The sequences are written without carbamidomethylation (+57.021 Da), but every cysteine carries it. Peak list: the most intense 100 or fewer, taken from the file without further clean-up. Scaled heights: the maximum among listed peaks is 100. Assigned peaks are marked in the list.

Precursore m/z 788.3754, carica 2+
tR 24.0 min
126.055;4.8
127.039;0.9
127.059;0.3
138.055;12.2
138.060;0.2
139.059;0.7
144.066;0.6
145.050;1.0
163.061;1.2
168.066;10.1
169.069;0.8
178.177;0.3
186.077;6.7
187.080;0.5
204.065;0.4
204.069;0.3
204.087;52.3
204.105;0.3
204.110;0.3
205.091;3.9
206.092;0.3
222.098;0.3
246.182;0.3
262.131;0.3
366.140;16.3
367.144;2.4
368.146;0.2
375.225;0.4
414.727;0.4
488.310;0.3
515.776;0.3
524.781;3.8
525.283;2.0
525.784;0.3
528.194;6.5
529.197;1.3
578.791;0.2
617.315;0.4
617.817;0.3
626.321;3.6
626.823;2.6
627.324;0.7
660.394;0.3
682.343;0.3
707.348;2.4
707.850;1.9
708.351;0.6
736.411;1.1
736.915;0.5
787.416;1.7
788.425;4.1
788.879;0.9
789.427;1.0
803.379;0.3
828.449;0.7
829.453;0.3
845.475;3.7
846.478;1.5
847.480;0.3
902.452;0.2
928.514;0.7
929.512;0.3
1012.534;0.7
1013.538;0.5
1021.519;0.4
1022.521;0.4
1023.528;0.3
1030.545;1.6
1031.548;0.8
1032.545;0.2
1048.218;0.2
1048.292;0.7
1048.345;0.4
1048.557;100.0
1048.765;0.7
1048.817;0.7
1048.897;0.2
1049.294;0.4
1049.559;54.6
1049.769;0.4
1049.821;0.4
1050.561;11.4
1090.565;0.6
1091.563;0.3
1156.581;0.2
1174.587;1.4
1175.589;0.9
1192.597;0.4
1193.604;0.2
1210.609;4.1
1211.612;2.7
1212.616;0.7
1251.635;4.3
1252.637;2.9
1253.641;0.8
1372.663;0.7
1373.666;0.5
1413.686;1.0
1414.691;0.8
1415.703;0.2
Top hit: not identified
Observed mass: 1574.736 Da

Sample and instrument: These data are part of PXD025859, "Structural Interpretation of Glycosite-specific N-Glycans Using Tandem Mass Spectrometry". Sample details: organism: Mus musculus; material: brain; treatment: untreated; extract: MAX glycopeptide enrichment. Protease used: trypsin. Run on Orbitrap Fusion Lumos, fragmented with HCD.